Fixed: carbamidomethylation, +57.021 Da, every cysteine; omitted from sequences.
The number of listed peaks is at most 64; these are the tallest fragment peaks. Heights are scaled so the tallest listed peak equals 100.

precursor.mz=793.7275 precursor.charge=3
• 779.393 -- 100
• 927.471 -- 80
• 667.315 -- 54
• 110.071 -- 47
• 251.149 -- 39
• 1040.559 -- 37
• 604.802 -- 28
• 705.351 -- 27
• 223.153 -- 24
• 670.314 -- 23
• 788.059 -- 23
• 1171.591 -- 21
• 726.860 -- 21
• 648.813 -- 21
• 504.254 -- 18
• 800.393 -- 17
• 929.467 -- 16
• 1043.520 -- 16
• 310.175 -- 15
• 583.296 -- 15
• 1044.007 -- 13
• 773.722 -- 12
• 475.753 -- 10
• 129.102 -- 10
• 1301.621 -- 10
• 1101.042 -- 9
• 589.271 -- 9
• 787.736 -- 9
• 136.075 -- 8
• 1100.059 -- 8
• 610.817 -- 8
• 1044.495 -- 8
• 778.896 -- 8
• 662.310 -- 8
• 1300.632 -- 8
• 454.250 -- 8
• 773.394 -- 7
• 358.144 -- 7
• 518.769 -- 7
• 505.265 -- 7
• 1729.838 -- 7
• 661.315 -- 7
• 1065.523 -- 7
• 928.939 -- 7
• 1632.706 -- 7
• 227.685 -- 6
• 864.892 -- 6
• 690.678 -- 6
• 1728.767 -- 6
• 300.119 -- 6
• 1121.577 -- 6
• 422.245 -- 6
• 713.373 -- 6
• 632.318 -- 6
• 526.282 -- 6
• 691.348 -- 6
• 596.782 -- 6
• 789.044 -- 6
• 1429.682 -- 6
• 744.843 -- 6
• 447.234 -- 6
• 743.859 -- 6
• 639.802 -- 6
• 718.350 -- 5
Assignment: HLK(carb)TKPSDEEMLFIYGHYK (prob. 0.85) / none of these (prob. 0.15)
Mods: carbamylation on K3
Error: -5.1 ppm
Explained intensity: 59%
Cleavages seen: 15 of 18
Residues the ladder does not order: P6-D8, Y18-K19
Fragment annotation:
  110.071 H immonium
  129.102 y(1)-H2O
  136.075 Y immonium
  223.153 a(2)
  251.149 b(2)
  300.119 int(PSD)
  310.175 y(2)
  422.245 b(3)
  447.234 y(3)
  475.753 b(8)++
  504.254 y(4)
  604.802 b(10)++
  661.315 b(11)-H2O++
  667.315 y(5)
  670.314 b(11)++
  718.350 b(12)-NH3++
  726.860 b(12)++
  787.736 precursor-H2O+++
  788.059 precursor-NH3+++
  800.393 b(13)++
  864.892 y(14)++
  927.471 y(7)
  928.939 y(15)++
  929.467 b(15)-H2O++
  1040.559 y(8)
  1121.577 y(18)++
  1171.591 y(9)
  1300.632 y(10)
  1429.682 y(11)
  1728.767 y(14)

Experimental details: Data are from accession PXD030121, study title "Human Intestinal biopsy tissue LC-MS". The specimen is from Homo sapiens. Recorded for this sample: material: colon biopsy tissue; clinical group: severe ulcerative colitis; treatment: none (no infliximab history). Proteolysis was carried out with trypsin. The instrument in this experiment was Orbitrap Exploris 480; ions were fragmented by HCD.